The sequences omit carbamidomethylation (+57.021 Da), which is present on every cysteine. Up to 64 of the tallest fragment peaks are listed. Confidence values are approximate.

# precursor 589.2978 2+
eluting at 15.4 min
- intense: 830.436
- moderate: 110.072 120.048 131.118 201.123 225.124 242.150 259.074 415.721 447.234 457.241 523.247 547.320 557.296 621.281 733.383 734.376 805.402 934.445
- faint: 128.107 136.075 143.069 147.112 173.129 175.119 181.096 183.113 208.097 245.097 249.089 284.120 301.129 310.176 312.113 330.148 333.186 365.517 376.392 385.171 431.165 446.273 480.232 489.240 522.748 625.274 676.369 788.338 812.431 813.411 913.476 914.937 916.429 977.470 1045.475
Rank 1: VTM[+15.9949]PGETLASR - 99%
Monoisotopic mass: 1176.5809 Da
Bond coverage: 8 of 10
Order taken from the database: V1-T2, A9-S10
Ion assignments: a2 173.129, y1 175.119, b2-H2O 183.113, b2 201.123, int. M[+15.9949]P 245.097, int. TM[+15.9949] 249.089, b3-H2O 330.148, y3 333.186, int. PGET 385.171, y8++ 415.721, y4 446.273, y9-CH4SO++ 457.241, y9-H2O++ 480.232, y9++ 489.240, y5 547.320, precursor-CH4SO++ 557.296, y6 676.369, y7 733.383, y8-H2O 812.431, y8-NH3 813.411, y8 830.436, y9-CH4SO 913.476, y9 977.470

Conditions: The digestion used trypsin. The experiment used Q Exactive as its mass spectrometer.